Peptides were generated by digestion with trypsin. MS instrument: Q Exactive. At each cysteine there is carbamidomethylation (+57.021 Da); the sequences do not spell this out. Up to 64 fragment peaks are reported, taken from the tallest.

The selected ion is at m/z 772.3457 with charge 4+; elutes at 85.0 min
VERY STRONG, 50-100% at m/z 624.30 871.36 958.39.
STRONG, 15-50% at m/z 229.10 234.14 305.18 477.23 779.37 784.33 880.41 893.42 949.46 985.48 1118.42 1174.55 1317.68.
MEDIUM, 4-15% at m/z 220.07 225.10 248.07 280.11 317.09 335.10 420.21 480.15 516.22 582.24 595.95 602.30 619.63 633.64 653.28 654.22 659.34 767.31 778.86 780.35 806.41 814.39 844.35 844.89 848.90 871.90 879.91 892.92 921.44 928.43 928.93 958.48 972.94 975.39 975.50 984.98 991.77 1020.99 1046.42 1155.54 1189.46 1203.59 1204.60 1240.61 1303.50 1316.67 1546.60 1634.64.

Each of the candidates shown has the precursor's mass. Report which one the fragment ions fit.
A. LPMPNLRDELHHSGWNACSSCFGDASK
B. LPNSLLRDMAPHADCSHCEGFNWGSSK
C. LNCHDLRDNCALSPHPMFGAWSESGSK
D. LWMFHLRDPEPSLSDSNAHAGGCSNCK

LPMPNLRDELHHSGWNACSSCFGDASK, choice A.

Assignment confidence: 98%
Interpreted peaks: 220.07 CS-CO internal, 225.10 HS internal, 229.10 PM internal, 234.14 y_2, 248.07 CS internal, 305.18 y_3, 317.09 CSS-H2O internal, 335.10 CSS internal, 420.21 y_4, 477.23 y_5, 480.15 CFGD internal, 624.30 y_6, 767.31 y_7-NH3, 784.33 y_7, 871.36 y_8, 949.46 b_16^2+, 958.39 y_9, 984.98 b_17^2+, 985.48 b_17^2+ M+1, 991.77 y_26^3+, 1118.42 y_10, 1189.46 y_11, 1303.50 y_12, 1316.67 b_11, 1317.68 b_11 M+1, 1546.60 y_14